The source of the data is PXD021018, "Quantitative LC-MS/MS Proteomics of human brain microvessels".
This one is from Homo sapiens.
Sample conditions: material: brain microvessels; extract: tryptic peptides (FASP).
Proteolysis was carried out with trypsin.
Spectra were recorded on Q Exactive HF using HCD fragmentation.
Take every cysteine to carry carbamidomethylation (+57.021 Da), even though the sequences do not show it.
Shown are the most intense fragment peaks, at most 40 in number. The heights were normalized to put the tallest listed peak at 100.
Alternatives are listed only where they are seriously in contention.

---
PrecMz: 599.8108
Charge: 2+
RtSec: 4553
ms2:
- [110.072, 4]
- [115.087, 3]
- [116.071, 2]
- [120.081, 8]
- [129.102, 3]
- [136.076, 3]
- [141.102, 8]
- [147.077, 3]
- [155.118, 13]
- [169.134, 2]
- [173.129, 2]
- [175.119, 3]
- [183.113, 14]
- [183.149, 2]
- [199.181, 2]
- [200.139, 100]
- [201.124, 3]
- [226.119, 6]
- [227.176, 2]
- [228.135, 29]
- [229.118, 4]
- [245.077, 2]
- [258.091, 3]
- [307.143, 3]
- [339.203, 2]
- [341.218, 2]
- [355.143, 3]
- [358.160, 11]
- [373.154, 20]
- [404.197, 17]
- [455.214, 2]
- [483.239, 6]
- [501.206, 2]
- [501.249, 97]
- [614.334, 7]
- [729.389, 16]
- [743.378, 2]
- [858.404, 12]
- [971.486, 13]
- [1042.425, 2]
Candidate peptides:
  NIIDELPPCK	0.99
PTMs: only the fixed ones
Chemical formula: C52H87N13O17S
Calculated mass: 1197.6064 Da
Matched intensity: 73%
Backbone bonds with an ion: 7 of 9
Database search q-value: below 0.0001
Organism: Homo sapiens
Ions assigned: 129.102 [y1-H2O] | 199.181 [int(II-CO)] | 200.139 [a2] | 201.124 [int(ID-CO)] | 227.176 [int(II)] | 228.135 [b2] | 229.118 [int(ID)] | 245.077 [int(DE)] | 258.091 [int(PC)] | 307.143 [y2] | 341.218 [b3] | 355.143 [int(PPC)] | 358.160 [int(IDE)] | 404.197 [y3] | 455.214 [int(DELP)] | 483.239 [y4-H2O] | 501.249 [y4] | 614.334 [y5] | 743.378 [y6] | 858.404 [y7] | 971.486 [y8]